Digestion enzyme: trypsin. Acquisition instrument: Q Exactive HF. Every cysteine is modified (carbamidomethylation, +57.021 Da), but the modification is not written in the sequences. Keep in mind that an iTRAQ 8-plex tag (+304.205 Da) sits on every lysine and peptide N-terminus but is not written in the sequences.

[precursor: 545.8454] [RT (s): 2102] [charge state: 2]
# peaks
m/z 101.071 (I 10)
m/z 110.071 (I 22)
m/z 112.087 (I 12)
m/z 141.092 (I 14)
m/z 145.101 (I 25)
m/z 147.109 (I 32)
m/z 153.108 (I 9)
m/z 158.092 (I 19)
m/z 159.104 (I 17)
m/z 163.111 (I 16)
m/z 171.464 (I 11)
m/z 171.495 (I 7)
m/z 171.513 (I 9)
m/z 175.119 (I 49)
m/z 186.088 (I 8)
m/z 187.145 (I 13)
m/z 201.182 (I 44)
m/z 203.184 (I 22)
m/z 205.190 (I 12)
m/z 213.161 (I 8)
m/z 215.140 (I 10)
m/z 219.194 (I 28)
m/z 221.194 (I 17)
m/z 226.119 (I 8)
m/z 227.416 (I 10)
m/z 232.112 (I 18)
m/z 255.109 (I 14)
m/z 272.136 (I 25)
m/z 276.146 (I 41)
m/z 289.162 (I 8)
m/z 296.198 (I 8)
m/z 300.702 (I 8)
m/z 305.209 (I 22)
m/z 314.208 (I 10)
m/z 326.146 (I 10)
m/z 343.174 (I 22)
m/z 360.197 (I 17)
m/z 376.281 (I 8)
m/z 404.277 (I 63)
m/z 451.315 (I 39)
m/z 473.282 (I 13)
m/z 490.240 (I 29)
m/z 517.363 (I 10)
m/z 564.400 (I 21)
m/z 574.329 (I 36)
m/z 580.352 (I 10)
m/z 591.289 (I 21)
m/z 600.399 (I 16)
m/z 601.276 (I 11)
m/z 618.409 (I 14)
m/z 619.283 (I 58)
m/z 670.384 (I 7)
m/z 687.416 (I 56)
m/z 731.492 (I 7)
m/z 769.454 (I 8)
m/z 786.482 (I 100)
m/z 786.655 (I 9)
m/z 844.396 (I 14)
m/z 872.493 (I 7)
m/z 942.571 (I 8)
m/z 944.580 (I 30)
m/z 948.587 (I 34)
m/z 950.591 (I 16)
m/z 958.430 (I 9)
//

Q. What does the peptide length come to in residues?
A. 7 residues long.

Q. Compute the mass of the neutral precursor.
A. Result 1089.676 Da; calc: (m/z − 1.00728) × 2.

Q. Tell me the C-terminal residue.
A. Arginine, R.

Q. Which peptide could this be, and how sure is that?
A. VITIANR
Certainty: near certain, 99%
Other candidates: none found

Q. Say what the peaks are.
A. 112.087 imm R-NH3, 158.092 y(1)-NH3, 175.119 y(1), 272.136 y(2)-NH3, 289.162 y(2), 305.209 intact tag, 343.174 y(3)-NH3, 360.197 y(3), 376.281 a(1), 404.277 b(1), 473.282 y(4), 517.363 b(2), 574.329 y(5), 600.399 b(3)-H2O, 618.409 b(3), 670.384 y(6)-NH3, 687.416 y(6), 731.492 b(4)